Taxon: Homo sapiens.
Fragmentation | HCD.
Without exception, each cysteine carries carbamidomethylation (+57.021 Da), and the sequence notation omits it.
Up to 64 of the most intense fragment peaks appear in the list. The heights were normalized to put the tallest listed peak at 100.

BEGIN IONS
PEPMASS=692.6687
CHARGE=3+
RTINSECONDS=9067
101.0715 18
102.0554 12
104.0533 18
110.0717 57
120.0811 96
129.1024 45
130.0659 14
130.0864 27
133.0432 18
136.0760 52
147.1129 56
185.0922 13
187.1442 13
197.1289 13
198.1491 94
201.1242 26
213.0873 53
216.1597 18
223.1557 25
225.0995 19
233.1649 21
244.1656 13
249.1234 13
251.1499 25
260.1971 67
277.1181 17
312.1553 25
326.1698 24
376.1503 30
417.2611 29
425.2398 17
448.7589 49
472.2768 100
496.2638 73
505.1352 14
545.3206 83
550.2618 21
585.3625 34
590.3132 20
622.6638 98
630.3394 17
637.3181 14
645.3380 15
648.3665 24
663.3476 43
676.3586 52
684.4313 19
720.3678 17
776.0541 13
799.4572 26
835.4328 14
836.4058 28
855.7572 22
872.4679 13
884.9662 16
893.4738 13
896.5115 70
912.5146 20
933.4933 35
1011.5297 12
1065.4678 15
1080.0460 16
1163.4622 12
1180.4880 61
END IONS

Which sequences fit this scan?
RFLQMCNDDPDVLPDLK
Confidence: high

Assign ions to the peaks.
- y1, 147.1129
- y2, 260.1971
- y4, 472.2768
- y5, 585.3625
- y6, 684.4313
- y7, 799.4572
- y8, 896.5115
- y8(2+), 448.7589
- y9, 1011.5297
- b3, 417.2611
- b4, 545.3206
- b5, 676.3586
- b8, 1065.4678
- b9, 1180.4880
- y1-H2O, 129.1024
- y1-NH3, 130.0864
- b9-NH3, 1163.4622
- a5, 648.3665
- DP-CO internal, 185.0922
- DP internal, 213.0873
- PDV internal, 312.1553
- LPD internal, 326.1698
- PDVL internal, 425.2398
- CNDD internal, 505.1352
- PDVLPD internal, 637.3181
- immonium Q, 101.0715
- immonium M, 104.0533
- immonium F, 120.0811
- immonium C(cam), 133.0432